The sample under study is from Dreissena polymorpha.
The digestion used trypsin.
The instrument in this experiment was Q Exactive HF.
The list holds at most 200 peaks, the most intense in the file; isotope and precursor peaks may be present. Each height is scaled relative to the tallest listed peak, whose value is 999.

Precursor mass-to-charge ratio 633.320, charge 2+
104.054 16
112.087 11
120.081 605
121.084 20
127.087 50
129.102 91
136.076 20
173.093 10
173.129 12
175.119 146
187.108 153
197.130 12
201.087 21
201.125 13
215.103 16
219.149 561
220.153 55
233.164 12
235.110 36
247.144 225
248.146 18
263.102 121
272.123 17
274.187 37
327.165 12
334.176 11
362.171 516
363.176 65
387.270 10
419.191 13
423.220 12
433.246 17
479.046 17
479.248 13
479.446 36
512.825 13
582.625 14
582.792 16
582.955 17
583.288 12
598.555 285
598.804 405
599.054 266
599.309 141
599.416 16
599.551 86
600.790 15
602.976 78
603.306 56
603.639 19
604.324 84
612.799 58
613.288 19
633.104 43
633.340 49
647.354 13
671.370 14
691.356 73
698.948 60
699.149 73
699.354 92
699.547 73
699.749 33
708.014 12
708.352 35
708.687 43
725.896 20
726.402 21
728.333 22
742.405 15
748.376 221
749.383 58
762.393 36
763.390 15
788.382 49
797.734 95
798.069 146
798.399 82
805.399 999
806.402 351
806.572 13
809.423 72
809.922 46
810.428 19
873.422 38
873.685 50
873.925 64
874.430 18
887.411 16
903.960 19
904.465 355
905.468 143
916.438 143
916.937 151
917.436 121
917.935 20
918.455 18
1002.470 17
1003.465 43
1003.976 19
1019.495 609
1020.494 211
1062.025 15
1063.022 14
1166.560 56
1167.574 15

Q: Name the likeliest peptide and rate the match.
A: VFDVGGSGC(cam)IVR (very strong)

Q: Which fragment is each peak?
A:
175.119	y1 +R
274.187	y2 +V
387.270	y3 +I
604.324	y5 +GC(cam)
691.356	y6 +S
748.376	y7 +G
805.399	y8 +G
904.465	y9 +V
1019.495	y10 +D
1166.560	y11 +F
247.144	b2 +VF
362.171	b3 +D
1002.470	y10-NH3
219.149	a2
334.176	a3
187.108	internal DV-CO
215.103	internal DV
235.110	internal FD-CO
263.102	internal FD
272.123	internal DVG
419.191	internal FDVG
112.087	immonium R-NH3
120.081	immonium F
121.084	immonium F M+1
220.153	a2 M+1
248.146	b2 M+1
363.176	b3 M+1
749.383	y7 M+1
806.402	y8 M+1
905.468	y9 M+1
1020.494	y10 M+1
1167.574	y11 M+1

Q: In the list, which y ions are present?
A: y1, y2, y3, y5, y6, y7, y8, y9, y10 and y11.